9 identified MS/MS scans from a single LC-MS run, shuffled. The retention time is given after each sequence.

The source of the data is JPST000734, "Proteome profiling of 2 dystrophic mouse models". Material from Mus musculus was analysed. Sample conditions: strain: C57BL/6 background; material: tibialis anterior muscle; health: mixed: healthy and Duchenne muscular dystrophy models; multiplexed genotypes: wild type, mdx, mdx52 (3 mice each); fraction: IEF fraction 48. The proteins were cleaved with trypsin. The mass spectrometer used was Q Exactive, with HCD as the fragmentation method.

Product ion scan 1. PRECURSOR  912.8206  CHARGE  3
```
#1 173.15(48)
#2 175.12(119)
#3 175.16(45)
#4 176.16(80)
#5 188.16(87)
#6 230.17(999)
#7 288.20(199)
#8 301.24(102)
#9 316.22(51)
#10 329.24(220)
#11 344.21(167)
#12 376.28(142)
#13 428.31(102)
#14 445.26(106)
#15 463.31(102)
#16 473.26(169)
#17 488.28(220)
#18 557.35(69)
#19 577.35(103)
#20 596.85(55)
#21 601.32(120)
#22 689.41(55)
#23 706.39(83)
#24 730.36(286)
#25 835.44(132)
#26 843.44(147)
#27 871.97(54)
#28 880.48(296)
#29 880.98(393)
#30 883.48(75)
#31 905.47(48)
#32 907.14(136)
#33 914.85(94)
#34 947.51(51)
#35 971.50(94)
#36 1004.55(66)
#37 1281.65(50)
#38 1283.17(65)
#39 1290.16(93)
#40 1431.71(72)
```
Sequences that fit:
  [TMT6plex]-NEQELQSAC[Carbamidomethyl]AALK[TMT6plex]EENSK[TMT6plex] - near certain
Fragment annotation: 376.28 is y1+ +K[TMT6plex], 463.31 is y2+ +S, 577.35 is y3+ +N, 706.39 is y4+ +E, 835.44 is y5+ +E, 596.85 is y6++ +K[TMT6plex], 883.48 is y12++, 947.51 is y13++ +Q, 344.21 is b1+ +[TMT6plex]-N, 473.26 is b2+ +E, 601.32 is b3+ +Q, 730.36 is b4+ +E, 843.44 is b5+ +L, 971.50 is b6+ +Q, 316.22 is a1+, 445.26 is a2+, 907.14 is prec-NH3+++, 230.17 is intact tag
Retention time: 40.6 min

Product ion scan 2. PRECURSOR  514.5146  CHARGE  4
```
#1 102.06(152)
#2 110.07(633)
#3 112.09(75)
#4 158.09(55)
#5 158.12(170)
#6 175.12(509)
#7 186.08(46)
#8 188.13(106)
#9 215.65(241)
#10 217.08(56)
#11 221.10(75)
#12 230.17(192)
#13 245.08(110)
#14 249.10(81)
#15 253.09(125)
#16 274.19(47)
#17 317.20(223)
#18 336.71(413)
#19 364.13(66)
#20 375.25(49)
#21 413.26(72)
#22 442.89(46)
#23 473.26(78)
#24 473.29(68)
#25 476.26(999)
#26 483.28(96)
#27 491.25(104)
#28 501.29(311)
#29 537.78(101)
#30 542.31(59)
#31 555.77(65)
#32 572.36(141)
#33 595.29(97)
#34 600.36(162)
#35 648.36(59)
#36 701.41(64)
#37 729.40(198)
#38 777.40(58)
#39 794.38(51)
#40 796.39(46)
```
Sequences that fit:
  [TMT6plex]-SPSVEHDEASDLEVRR - near certain
Fragment annotation: 175.12 is y1+ +R, 215.65 is y3++ +VR, 336.71 is y5++ +LE, 473.26 is y8++ +ASD, 537.78 is y9++ +E, 595.29 is y10++ +D, 442.89 is y11+++ +H, 317.20 is b1+ +[TMT6plex]-S, 501.29 is b3+ +PS, 600.36 is b4+ +V, 729.40 is b5+ +E, 491.25 is b7++ +HD, 555.77 is b8++ +E, 158.09 is y1-NH3+, 413.26 is y3-NH3+, 542.31 is y4-NH3+, 483.28 is b3-H2O+, 473.29 is a3+, 572.36 is a4+, 701.41 is a5+, 217.08 is internal DE-CO, 245.08 is internal DE, 253.09 is internal HD, 102.06 is immonium E, 110.07 is immonium H, 112.09 is immonium R-NH3, 230.17 is intact tag
Retention time: 22.5 min

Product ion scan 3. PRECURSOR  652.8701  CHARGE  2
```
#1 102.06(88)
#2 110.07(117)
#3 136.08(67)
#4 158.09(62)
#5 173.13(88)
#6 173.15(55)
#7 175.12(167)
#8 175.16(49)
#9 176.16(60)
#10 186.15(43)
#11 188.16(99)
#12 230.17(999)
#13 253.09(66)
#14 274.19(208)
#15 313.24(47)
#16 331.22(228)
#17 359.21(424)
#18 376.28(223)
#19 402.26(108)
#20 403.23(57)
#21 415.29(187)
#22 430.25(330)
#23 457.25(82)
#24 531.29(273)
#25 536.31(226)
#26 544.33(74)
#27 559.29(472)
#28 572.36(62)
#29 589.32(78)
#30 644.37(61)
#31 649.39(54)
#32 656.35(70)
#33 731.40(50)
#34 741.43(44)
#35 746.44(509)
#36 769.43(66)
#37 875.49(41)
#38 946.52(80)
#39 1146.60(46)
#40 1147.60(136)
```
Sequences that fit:
  [TMT6plex]-EAEPLC[Carbamidomethyl]K[TMT6plex] - near certain
Fragment annotation: 376.28 is y1+ +K[TMT6plex], 536.31 is y2+ +C[Carbamidomethyl], 649.39 is y3+ +L, 746.44 is y4+ +P, 875.49 is y5+ +E, 946.52 is y6+ +A, 359.21 is b1+ +[TMT6plex]-E, 430.25 is b2+ +A, 559.29 is b3+ +E, 656.35 is b4+ +P, 769.43 is b5+ +L, 331.22 is a1+, 402.26 is a2+, 531.29 is a3+, 741.43 is a5+, 102.06 is immonium E, 230.17 is intact tag
Retention time: 28.3 min

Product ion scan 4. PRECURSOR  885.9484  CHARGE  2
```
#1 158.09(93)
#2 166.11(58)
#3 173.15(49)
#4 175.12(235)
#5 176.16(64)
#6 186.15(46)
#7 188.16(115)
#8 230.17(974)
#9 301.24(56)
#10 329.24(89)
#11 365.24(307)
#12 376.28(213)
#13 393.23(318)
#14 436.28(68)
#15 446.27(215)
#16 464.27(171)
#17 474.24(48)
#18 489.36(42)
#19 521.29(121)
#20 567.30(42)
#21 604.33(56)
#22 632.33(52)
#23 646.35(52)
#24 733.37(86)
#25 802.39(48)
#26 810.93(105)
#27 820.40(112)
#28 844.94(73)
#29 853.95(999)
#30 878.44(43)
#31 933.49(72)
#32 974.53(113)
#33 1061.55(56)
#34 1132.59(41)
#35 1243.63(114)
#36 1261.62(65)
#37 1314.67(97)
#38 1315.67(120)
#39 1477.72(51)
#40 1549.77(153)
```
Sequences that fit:
  [TMT6plex]-YAGM[Oxidation]ESIQAELSAR - near certain
Fragment annotation: 175.12 is y1+ +R, 446.27 is y4+ +LSA, 646.35 is y6+ +AE, 974.53 is y9+ +SIQ, 393.23 is b1+ +[TMT6plex]-Y, 464.27 is b2+ +A, 521.29 is b3+ +G, 158.09 is y1-NH3+, 1243.63 is y12-CH4SO+, 1314.67 is y13-CH4SO+, 604.33 is b4-CH4SO+, 733.37 is b5-CH4SO+, 820.40 is b6-CH4SO+, 933.49 is b7-CH4SO+, 1061.55 is b8-CH4SO+, 1132.59 is b9-CH4SO+, 1261.62 is b10-CH4SO+, 365.24 is a1+, 436.28 is a2+, 853.95 is prec-CH4SO++, 230.17 is intact tag, 1315.67 is y13-CH4SO+ isotope
Retention time: 40.5 min

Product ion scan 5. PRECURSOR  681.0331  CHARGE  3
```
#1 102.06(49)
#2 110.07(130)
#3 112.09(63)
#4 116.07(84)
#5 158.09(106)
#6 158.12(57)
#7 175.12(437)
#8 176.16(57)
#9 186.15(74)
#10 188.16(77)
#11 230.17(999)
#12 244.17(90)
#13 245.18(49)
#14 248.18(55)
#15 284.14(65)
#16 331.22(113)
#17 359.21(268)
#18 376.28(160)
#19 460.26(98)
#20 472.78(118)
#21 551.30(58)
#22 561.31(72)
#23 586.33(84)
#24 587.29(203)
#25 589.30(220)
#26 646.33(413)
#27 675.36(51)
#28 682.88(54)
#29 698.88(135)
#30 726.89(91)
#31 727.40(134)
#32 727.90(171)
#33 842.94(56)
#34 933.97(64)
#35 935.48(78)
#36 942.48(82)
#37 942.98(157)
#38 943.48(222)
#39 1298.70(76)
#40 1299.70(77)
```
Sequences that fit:
  [TMT6plex]-ETEGPPGAEK[TMT6plex]PWER - near certain
Fragment annotation: 175.12 is y1+ +R, 587.29 is y4+ +PWE, 472.78 is y5++ +K[TMT6plex], 1298.70 is y9+, 726.89 is y11++ +GP, 359.21 is b1+ +[TMT6plex]-E, 460.26 is b2+ +T, 589.30 is b3+ +E, 646.33 is b4+ +G, 727.90 is b10++, 158.09 is y1-NH3+, 331.22 is a1+, 561.31 is a3+, 675.36 is prec-NH3+++, 284.14 is internal PW, 102.06 is immonium E, 112.09 is immonium R-NH3, 230.17 is intact tag, 727.40 is y11++ isotope, 1299.70 is y9+ isotope
Retention time: 31.4 min

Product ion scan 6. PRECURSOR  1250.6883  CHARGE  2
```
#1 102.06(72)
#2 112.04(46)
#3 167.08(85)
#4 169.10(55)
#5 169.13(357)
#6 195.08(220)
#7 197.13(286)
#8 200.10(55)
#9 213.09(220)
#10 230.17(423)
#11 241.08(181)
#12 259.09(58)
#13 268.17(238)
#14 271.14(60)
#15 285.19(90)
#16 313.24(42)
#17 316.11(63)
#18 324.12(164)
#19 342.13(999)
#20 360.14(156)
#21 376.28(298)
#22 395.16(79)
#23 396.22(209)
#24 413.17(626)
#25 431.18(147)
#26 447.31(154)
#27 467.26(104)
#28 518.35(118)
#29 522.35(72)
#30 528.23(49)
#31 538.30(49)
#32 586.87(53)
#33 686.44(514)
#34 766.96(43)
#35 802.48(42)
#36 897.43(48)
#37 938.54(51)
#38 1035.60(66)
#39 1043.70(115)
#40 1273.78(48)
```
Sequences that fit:
  [Acetyl]-SETAPVAQAASTATEK[TMT6plex]PAAAK[TMT6plex] - near certain
Fragment annotation: 376.28 is y1+ +K[TMT6plex], 447.31 is y2+ +A, 518.35 is y3+ +A, 686.44 is y5+ +PA, 1043.70 is y6+ +K[TMT6plex], 1273.78 is y8+ +TE, 766.96 is y11++ +STA, 802.48 is y12++ +A, 1035.60 is y17++, 259.09 is b2+ +[Acetyl]-SE, 360.14 is b3+ +T, 431.18 is b4+ +A, 528.23 is b5+ +P, 897.43 is b9+, 241.08 is b2-H2O+, 342.13 is b3-H2O+, 413.17 is b4-H2O+, 102.06 is a1+, 169.10 is internal AP, 169.13 is internal PV-CO, 197.13 is internal PV, 200.10 is internal AQ, 268.17 is internal APV, 271.14 is internal AQA, 396.22 is internal PVAQ, 467.26 is internal PVAQA, 538.30 is internal PVAQAA, 230.17 is intact tag
Retention time: 40.3 min

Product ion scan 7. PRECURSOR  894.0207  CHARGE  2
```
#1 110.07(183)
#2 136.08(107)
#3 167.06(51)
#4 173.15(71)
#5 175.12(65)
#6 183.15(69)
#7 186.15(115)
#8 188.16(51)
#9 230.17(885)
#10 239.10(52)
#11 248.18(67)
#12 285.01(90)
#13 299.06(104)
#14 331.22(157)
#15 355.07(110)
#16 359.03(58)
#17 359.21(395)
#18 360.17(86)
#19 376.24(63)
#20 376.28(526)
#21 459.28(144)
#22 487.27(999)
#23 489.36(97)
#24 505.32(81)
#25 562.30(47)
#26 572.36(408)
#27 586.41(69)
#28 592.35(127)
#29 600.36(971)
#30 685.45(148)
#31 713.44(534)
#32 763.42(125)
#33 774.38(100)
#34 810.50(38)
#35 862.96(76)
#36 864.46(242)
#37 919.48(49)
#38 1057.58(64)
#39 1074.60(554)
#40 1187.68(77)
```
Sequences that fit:
  [TMT6plex]-EQLLPITGNSEK[TMT6plex] - near certain
Fragment annotation: 376.28 is y1+ +K[TMT6plex], 505.32 is y2+ +E, 592.35 is y3+ +S, 763.42 is y5+ +GN, 864.46 is y6+ +T, 1074.60 is y8+ +PI, 1187.68 is y9+ +L, 359.21 is b1+ +[TMT6plex]-E, 487.27 is b2+ +Q, 600.36 is b3+ +L, 713.44 is b4+ +L, 810.50 is b5+ +P, 1057.58 is y8-NH3+, 331.22 is a1+, 459.28 is a2+, 572.36 is a3+, 685.45 is a4+, 230.17 is intact tag
Retention time: 45.4 min

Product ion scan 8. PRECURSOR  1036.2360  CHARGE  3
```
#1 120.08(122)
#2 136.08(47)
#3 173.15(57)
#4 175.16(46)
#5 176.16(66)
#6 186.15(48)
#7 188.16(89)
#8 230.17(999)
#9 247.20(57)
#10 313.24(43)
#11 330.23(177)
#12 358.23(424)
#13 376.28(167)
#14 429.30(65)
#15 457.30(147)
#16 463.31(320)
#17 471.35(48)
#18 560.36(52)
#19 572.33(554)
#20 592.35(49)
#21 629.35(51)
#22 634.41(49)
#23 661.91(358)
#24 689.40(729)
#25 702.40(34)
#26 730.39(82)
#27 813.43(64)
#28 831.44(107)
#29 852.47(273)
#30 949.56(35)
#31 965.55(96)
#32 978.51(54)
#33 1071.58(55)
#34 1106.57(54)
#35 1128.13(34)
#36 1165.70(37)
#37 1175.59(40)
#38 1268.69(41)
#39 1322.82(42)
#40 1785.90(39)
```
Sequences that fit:
  [TMT6plex]-QVDGTTFQSIYSLDK[TMT6plex]LYPESK[TMT6plex] - near certain
Fragment annotation: 376.28 is y1+ +K[TMT6plex], 463.31 is y2+ +S, 592.35 is y3+ +E, 689.40 is y4+ +P, 852.47 is y5+ +Y, 965.55 is y6+ +L, 1322.82 is y7+ +K[TMT6plex], 661.91 is y7++, 358.23 is b1+ +[TMT6plex]-Q, 457.30 is b2+ +V, 572.33 is b3+ +D, 629.35 is b4+ +G, 730.39 is b5+ +T, 831.44 is b6+ +T, 978.51 is b7+ +F, 1106.57 is b8+ +Q, 1071.58 is b15++, 1128.13 is b16++ +L, 813.43 is b6-H2O+, 1175.59 is b9-H2O+, 330.23 is a1+, 429.30 is a2+, 702.40 is a5+, 471.35 is internal K[TMT6plex]L, 634.41 is internal K[TMT6plex]LY, 120.08 is immonium F, 136.08 is immonium Y, 230.17 is intact tag
Retention time: 54.1 min

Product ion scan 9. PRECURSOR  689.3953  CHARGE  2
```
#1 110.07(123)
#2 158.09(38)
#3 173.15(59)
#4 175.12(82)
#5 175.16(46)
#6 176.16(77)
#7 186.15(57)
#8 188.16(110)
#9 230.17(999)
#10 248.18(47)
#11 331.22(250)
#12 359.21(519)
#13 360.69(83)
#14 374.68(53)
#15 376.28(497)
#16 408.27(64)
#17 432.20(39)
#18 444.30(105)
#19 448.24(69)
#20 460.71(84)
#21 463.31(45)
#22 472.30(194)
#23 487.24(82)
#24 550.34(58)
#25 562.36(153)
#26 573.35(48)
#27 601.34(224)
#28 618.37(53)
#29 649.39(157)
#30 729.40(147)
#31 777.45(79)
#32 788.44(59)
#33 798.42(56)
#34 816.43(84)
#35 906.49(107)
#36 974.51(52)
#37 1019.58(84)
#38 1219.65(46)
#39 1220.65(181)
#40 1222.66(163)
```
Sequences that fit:
  [TMT6plex]-EIEQSWK[TMT6plex] - near certain
Fragment annotation: 376.28 is y1+ +K[TMT6plex], 562.36 is y2+ +W, 649.39 is y3+ +S, 777.45 is y4+ +Q, 906.49 is y5+ +E, 1019.58 is y6+ +I, 359.21 is b1+ +[TMT6plex]-E, 472.30 is b2+ +I, 601.34 is b3+ +E, 729.40 is b4+ +Q, 816.43 is b5+ +S, 798.42 is b5-H2O+, 331.22 is a1+, 444.30 is a2+, 573.35 is a3+, 788.44 is a5+, 230.17 is intact tag
Retention time: 37.4 min